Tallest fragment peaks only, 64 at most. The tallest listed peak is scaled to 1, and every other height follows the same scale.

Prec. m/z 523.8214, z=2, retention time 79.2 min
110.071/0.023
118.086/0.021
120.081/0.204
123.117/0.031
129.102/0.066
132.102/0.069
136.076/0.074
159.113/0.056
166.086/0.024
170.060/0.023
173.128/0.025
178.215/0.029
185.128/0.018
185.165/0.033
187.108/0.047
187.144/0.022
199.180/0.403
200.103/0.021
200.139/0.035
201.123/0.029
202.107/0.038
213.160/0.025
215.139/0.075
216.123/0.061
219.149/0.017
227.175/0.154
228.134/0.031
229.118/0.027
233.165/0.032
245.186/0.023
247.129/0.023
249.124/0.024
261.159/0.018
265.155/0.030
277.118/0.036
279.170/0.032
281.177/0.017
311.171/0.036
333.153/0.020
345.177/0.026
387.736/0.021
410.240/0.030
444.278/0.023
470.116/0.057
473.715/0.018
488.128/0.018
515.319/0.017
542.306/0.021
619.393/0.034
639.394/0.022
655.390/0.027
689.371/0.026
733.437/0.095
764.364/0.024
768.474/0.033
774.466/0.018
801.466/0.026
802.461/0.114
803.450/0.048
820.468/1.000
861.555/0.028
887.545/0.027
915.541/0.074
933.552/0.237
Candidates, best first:
1. ILSNARLFL (confident, 99%)
Mods: none
Molecular formula: C49H83N13O12
Theoretical neutral mass: 1045.6284 Da
Bonds covered: 7 of 8
Source protein: Diacylglycerol O-acyltransferase 1 (DGAT1, O75907)
Protein's organism: Homo sapiens
Residues the ladder does not order: A5-R6
Peak assignments: 132.102 y1, 279.170 y2, 619.393 y5, 733.437 y6, 820.468 y7, 933.552 y8, 227.175 b2, 655.390 b6, 768.474 b7, 915.541 b8, 261.159 y2-18, 802.461 y7-18, 410.240 b4-18, 199.180 a2, 887.545 a8, 173.128 int. LS-28, 201.123 int. LS, 120.081 Imm-F

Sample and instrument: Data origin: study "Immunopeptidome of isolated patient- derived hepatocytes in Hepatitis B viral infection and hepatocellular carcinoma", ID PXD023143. Species sampled: Homo sapiens. Recorded for this sample: extract: HLA-I bound peptides (immunoprecipitation). Keep in mind that nobody digested this sample with a protease before measuring it. Instrument: Orbitrap Fusion Lumos; fragmentation: HCD.